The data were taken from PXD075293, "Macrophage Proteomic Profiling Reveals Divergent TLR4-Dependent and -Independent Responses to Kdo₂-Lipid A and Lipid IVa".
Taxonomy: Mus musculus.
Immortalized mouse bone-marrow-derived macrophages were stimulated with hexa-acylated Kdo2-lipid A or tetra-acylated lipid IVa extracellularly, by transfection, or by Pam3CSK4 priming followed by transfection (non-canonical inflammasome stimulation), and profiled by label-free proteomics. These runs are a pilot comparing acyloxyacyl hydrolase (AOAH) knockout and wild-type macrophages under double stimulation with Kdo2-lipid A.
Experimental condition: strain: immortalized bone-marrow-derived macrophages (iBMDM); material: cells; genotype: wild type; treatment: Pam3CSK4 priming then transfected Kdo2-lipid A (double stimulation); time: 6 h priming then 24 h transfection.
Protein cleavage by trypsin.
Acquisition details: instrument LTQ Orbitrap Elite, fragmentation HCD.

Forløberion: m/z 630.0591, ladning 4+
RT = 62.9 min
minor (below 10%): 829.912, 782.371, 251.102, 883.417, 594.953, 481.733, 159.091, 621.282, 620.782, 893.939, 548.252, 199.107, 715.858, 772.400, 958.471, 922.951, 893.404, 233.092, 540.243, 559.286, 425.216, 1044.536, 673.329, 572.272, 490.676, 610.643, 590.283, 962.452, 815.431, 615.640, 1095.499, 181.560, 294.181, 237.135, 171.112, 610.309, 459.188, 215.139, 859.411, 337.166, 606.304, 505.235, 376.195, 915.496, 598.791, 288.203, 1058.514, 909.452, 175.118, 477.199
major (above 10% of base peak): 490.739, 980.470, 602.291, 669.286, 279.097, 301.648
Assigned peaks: {"159.091": "immonium W", "175.118": "y1", "237.135": "b2", "301.648": "y5++", "337.166": "y6++", "376.195": "y3", "505.235": "y4", "602.291": "y5", "615.640": "b16+++", "673.329": "y6", "715.858": "b13++", "772.400": "b14++", "829.912": "b15++", "859.411": "y7", "922.951": "b16++", "958.471": "b17++"}
Proposed peptides:
- VHELKEHN(deam)GQVTGIDWAPESNR (confidence 0.85)
Calculated monoisotopic mass: 2516.2044 Da
Explained intensity: 22%
Bonds covered: 9 of 21
Organism: Mus musculus
Measured neutral mass: 2516.207 Da
Order taken from the database: V1-H2, E3-G13, S20-N21